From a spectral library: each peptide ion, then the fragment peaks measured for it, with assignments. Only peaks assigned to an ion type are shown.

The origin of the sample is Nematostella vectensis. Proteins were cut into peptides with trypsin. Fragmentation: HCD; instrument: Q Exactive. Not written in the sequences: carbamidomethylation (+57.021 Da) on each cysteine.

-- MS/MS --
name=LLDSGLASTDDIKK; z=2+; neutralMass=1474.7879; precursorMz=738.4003
| peak_mz | Relative intensity | assignment |
| :--- | :--- | :--- |
| 199.180 | 100.0 | a2 |
| 877.462 | 67.1 | y8 |
| 1249.625 | 52.5 | y12 |
| 806.422 | 46.6 | y7 |
| 1134.600 | 37.6 | y11 |
| 227.175 | 35.3 | b2 |
| 1047.565 | 26.9 | y10 |
| 129.102 | 25.8 | y1-H2O |
| 486.254 | 23.6 | b5 |
| 342.202 | 23.2 | b3 |
| 625.316 | 22.0 | y12^2 |
| 275.207 | 19.1 | y2 |
| 373.169 | 18.0 | internal LDSG |
| 147.112 | 17.3 | y1 |
| 719.390 | 14.9 | y6 |
| 681.855 | 14.5 | y13^2 |
| 388.291 | 13.3 | y3 |
| 260.088 | 8.1 | internal DSG |
| 503.317 | 7.2 | y4 |
| 130.086 | 6.4 | y1-NH3 |
| 229.118 | 6.3 | internal LD |
| 990.550 | 6.1 | y9 |
| 567.804 | 5.6 | y11^2 |
| 258.147 | 5.0 | internal SGL |
| 458.259 | 4.6 | a5 |
| 242.077 | 4.2 | internal DSG-H2O |
| 618.347 | 4.1 | y5 |
| 468.245 | 4.1 | b5-H2O |
| 203.066 | 3.9 | internal DS |
P(correct): 0.99

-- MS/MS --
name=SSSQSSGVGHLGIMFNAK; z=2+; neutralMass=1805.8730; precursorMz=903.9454
| peak_mz | Relative intensity | assignment |
| :--- | :--- | :--- |
| 1087.571 | 100.0 | y10 |
| 780.407 | 68.8 | y7 |
| 216.098 | 66.6 | internal SQ |
| 610.302 | 55.6 | y5 |
| 332.193 | 54.5 | y3 |
| 479.260 | 49.0 | y4 |
| 895.437 | 48.6 | precursor-NH3^2 |
| 218.150 | 46.6 | y2 |
| 893.495 | 46.3 | y8 |
| 1417.728 | 42.5 | y14 |
| 129.103 | 41.1 | y1-H2O |
| 1243.663 | 41.1 | y12 |
| 817.419 | 36.8 | y16^2 M+1 |
| 175.071 | 35.1 | b2 |
| 1330.689 | 34.7 | y13 |
| 147.113 | 33.0 | y1 |
| 894.943 | 31.2 | precursor-H2O^2 |
| 1197.582 | 30.0 | b13 |
| 315.165 | 28.9 | y3-NH3 |
| 1030.548 | 28.0 | y9 |
| 130.086 | 24.8 | y1-NH3 |
| 1027.477 | 24.6 | b11 |
| 709.363 | 24.0 | y14^2 |
| 1328.614 | 23.8 | b14 |
| 1084.501 | 22.3 | b12 |
| 914.402 | 22.3 | b10 |
| 816.913 | 21.8 | y16^2 |
| 665.850 | 21.1 | y13^2 |
| 244.093 | 19.5 | b3-H2O |
| 764.880 | 18.2 | y15-NH3^2 |
| 198.086 | 11.2 | internal SQ-H2O |
| 764.383 | 11.1 | y15-H2O^2 |
| 1186.632 | 10.7 | y11 |
| 390.161 | 10.6 | b4 |
| 372.149 | 10.1 | b4-H2O |
| 1475.700 | 9.0 | b15 |
P(correct): 0.99

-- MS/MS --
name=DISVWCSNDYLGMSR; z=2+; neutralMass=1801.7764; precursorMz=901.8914
| peak_mz | Relative intensity | assignment |
| :--- | :--- | :--- |
| 298.139 | 100.0 | b3-H2O |
| 201.123 | 82.6 | a2 |
| 1388.573 | 70.2 | y11 |
| 1202.487 | 63.7 | y10 |
| 229.118 | 51.3 | b2 |
| 1042.459 | 46.4 | y9 |
| 397.208 | 44.2 | b4-H2O |
| 159.092 | 42.2 | imm. W |
| 450.212 | 38.8 | y4 |
| 316.150 | 31.4 | b3 |
| 726.360 | 29.6 | y6 |
| 262.150 | 22.6 | y2 |
| 175.119 | 21.8 | y1 |
| 563.295 | 16.9 | y5 |
| 955.436 | 16.7 | y8 |
| 136.076 | 12.1 | imm. Y |
| 159.112 | 11.4 | internal SV-CO |
| 347.116 | 10.2 | internal WC |
| 841.381 | 9.1 | y7 |
| 601.293 | 8.4 | b5 |
| 393.190 | 8.2 | y3 |
| 415.223 | 7.8 | b4 |
| 187.107 | 7.4 | internal SV |
| 694.789 | 7.2 | y11^2 |
| 248.070 | 6.8 | internal CS |
| 1575.670 | 6.1 | y13 M+1 |
| 133.043 | 6.0 | imm. C(cam) |
| 319.122 | 5.5 | internal WC-CO |
| 1574.660 | 5.2 | y13 |
| 286.154 | 5.1 | internal VW |
P(correct): 0.99